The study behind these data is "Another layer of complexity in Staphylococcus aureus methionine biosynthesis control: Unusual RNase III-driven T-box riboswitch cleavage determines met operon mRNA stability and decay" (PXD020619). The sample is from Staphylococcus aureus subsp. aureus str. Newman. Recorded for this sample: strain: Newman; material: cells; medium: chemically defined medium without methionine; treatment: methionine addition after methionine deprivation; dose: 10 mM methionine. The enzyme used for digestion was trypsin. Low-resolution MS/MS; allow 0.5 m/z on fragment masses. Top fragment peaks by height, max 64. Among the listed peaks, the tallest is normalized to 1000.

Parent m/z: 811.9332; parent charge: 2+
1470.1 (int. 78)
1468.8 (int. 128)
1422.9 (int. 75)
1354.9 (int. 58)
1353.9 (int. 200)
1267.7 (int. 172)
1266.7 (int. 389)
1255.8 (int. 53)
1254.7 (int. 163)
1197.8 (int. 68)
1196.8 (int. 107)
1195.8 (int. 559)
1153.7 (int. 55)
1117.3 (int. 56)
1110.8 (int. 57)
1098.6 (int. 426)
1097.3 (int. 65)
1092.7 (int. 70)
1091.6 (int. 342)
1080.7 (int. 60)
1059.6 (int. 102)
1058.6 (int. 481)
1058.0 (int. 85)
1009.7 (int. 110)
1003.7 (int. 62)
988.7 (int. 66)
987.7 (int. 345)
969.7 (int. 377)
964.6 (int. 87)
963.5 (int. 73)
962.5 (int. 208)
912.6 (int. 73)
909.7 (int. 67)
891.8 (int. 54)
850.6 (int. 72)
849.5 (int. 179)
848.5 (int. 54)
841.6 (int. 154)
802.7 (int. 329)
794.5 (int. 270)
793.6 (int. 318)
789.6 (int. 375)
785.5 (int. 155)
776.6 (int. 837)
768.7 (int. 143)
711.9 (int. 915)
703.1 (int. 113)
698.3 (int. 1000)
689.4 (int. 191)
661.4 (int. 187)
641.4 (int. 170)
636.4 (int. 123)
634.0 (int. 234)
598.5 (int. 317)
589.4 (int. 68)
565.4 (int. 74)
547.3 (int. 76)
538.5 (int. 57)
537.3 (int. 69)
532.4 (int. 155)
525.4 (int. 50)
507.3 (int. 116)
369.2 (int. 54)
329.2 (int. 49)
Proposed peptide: SIGVAHANVIEYVDK(+8), probability 0.99
Modified residues: a heavy SILAC label on K15
Chemical formula: C66[13C]6H115N17[15N]2O23
Calculated monoisotopic mass: 1621.8555 Da
Precursor mass error: -2.3 ppm
Bonds covered: 12 of 14
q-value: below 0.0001
Protein's organism: Staphylococcus aureus
Residues whose order the peaks leave open: G3-V4, N8-V9
Marked peaks: y3 +VDK(+8) (369.2), y4 +Y (532.4), y5 +E (661.4), y8 +NVI (987.7), y9 +A (1058.6), y10 +H (1195.8), y10(2+) (598.5), y11 +A (1266.7), y11(2+) (634.0), y13 +GV (1422.9), y13(2+) (711.9), y14(2+) +I (768.7), b6 (565.4), b7 +A (636.4), b9 +NV (849.5), b10 +I (962.5), b11 +E (1091.6), b12 +Y (1254.7), b13 +V (1353.9), b14 +D (1468.8), y10-H2O(2+) (589.4), y13-H2O(2+) (703.1), b6-H2O (547.3), a4 (329.2), a6 (537.3), prec-H2O(2+) (802.7), b9+i (850.6), b10+i (963.5), y8+i (988.7), y9+i (1059.6), b11+i (1092.7), y10+i (1196.8), b12+i (1255.8), y11+i (1267.7), b13+i (1354.9)